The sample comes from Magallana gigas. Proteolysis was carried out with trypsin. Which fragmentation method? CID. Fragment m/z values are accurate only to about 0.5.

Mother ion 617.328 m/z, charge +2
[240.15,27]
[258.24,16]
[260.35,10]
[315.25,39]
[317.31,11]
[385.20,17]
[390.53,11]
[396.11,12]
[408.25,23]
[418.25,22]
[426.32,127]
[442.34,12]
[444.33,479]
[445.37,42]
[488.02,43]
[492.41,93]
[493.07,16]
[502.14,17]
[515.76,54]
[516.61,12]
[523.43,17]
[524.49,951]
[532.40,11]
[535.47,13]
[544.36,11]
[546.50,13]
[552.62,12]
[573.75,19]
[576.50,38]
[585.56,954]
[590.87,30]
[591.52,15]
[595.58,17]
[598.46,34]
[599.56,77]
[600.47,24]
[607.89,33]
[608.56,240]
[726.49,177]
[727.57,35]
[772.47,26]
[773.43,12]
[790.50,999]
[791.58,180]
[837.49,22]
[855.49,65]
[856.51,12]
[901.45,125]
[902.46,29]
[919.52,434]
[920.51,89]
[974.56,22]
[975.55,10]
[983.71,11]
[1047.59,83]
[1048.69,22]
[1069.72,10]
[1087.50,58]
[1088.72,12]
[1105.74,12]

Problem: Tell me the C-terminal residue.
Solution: Lysine, i.e. K.

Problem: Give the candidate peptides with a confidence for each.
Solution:
- SVKEPM[+15.9949]QTGIK (99%)

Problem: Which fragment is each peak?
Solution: 315.25 is b3, 317.31 is y3, 418.25 is y4, 426.32 is b4-H2O, 444.33 is b4, 445.37 is b4 iso1, 524.49 is y9^2, 608.56 is precursor-H2O^2, 772.47 is y7-H2O, 790.50 is y7, 791.58 is y7 iso1, 901.45 is y8-H2O, 919.52 is y8, 920.51 is y8 iso1, 974.56 is b9, 975.55 is b9 iso1, 1047.59 is y9, 1048.69 is y9 iso1, 1087.50 is b10

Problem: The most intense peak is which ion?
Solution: m/z 790.50 = y7; the last 7 residues (PMQTGIK), charge 1+.

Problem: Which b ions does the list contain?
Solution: b3, b4, b9 and b10.